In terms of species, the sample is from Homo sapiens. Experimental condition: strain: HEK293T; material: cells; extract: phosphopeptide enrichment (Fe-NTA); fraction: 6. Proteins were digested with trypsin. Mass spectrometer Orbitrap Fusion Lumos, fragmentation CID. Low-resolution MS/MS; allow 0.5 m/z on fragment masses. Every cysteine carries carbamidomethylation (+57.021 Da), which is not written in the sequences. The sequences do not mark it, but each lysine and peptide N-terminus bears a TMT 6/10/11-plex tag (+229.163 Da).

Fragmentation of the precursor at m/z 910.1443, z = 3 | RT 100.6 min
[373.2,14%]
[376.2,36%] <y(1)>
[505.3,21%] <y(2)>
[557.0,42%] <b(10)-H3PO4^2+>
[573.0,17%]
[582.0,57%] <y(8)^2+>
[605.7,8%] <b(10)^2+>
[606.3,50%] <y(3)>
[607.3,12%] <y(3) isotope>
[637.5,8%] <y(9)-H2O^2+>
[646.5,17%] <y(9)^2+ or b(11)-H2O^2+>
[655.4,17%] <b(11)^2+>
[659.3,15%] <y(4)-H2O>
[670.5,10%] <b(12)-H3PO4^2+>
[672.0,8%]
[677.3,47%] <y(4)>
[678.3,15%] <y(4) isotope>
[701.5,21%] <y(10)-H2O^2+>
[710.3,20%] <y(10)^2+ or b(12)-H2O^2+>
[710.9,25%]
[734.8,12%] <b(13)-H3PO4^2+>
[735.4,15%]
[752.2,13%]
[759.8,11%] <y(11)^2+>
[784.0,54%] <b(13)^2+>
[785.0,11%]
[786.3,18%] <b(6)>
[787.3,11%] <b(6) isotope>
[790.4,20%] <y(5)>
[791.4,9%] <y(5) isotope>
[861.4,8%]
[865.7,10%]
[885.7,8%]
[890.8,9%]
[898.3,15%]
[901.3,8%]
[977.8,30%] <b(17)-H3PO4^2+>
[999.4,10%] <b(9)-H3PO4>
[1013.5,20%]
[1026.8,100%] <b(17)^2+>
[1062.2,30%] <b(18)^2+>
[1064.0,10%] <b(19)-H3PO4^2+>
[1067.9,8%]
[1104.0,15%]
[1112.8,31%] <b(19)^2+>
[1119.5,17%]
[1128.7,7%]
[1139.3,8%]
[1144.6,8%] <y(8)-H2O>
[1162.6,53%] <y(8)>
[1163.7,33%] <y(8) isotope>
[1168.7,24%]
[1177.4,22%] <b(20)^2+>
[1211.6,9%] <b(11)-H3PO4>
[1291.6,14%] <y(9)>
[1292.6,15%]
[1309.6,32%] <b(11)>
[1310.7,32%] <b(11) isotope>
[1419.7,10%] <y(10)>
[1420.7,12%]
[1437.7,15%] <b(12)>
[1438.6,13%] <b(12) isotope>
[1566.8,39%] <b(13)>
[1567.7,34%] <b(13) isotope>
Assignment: SVAEGLS[Phospho]GSLVQEPFQLATEK, uncertain, 55%; else SVAEGLSGS[Phospho]LVQEPFQLATEK, outside chance, 35%; else S[Phospho]VAEGLSGSLVQEPFQLATEK, outside chance, 10%
Organism: Homo sapiens
Measured neutral mass: 2727.411 Da